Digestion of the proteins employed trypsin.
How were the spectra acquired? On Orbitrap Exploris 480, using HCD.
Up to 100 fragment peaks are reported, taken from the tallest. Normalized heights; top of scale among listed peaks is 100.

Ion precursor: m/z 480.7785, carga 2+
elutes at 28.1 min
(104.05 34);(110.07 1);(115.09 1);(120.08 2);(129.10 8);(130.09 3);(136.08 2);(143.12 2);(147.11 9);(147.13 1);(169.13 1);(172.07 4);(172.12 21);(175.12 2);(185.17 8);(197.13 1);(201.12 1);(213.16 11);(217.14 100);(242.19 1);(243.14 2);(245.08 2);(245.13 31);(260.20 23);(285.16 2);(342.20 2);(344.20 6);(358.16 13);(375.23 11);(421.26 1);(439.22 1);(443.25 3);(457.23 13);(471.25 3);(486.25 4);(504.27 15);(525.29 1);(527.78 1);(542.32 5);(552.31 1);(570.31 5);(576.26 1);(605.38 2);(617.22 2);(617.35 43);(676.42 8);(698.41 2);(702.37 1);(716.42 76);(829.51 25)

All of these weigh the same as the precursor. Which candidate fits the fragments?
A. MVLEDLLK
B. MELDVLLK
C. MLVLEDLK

C: MLVLEDLK. Ion types: b and y; matched: 5 for A, 3 for B and 9 for C.

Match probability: 99%
Fragment ions: imm M = 104.05, y1-H2O = 129.10, y1-NH3 = 130.09, y1 = 147.11, internal LV-CO = 185.17, internal LV = 213.16, a2 = 217.14, y2-H2O = 242.19, internal LE = 243.14, b2 = 245.13, y2 = 260.20, internal VLE = 342.20, b3 = 344.20, internal LED = 358.16, y3 = 375.23, internal VLED = 457.23, internal LEDL = 471.25, y4-H2O = 486.25, y4 = 504.27, y5 = 617.35, y6-H2O = 698.41, y6 = 716.42, y7 = 829.51
Another precursor seems to contribute: NGIAAIFVR/2 at m/z 480.79, with b2 = 172.07, y1 = 175.12, b3 = 285.16, y3 = 421.26, y5 = 605.38, y6 = 676.42